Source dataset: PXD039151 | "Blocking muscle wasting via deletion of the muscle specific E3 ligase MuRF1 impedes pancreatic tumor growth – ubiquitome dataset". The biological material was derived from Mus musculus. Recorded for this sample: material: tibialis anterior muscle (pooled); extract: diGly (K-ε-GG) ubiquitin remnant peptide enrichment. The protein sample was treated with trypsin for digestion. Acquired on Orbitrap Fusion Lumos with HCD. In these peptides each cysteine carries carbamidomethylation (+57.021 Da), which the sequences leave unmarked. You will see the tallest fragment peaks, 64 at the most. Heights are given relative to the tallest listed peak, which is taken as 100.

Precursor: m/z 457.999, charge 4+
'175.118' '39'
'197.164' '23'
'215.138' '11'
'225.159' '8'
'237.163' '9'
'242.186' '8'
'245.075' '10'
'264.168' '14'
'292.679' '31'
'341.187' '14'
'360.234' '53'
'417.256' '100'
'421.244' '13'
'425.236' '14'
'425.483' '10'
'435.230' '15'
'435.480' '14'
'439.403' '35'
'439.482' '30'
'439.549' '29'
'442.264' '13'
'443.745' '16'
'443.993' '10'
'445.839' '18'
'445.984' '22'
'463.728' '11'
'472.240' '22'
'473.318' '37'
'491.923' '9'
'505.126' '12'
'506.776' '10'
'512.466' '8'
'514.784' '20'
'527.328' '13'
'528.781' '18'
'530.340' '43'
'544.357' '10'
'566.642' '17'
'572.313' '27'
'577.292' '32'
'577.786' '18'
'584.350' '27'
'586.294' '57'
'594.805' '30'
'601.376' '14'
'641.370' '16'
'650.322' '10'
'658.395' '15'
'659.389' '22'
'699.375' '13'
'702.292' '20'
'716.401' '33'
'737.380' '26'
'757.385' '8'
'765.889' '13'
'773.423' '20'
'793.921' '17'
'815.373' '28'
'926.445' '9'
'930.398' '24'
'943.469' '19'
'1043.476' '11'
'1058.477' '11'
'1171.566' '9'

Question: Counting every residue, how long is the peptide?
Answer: The peptide is 14 residues long.

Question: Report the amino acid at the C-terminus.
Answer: R (arginine).

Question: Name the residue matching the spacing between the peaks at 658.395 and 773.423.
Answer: The spacing of 115.028 matches aspartate (D), whose residue mass is 115.027.

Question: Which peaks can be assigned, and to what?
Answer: 175.12 = y1+ +R, 417.26 = y2+ +K[GG], 530.34 = y3+ +L, 658.40 = y4+ +Q, 773.42 = y5+ +D, 242.19 = b2+ +KI, 442.26 = b4+ +AE, 943.47 = b8+, 472.24 = b8++, 528.78 = b9++ +I, 586.29 = b10++ +D, 650.32 = b11++ +Q, 641.37 = y4-NH3+, 225.16 = b2-NH3+, 425.24 = b4-NH3+, 926.45 = b8-NH3+, 463.73 = b8-NH3++, 577.29 = b10-H2O++, 577.79 = b10-NH3++

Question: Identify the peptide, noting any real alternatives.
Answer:
#1 KIAEKDEEIDQLK[GG]R (firm)

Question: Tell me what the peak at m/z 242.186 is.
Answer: What appears at m/z 242.186 is b2+, namely the first 2 residues (KI), charge 1+.

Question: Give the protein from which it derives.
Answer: Myosin-2 (Myh2, G3UW82), residues 1582 to 1595 (other genes whose proteins hold it: 3).

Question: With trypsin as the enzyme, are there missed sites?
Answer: 2 missed: after K1 and K5.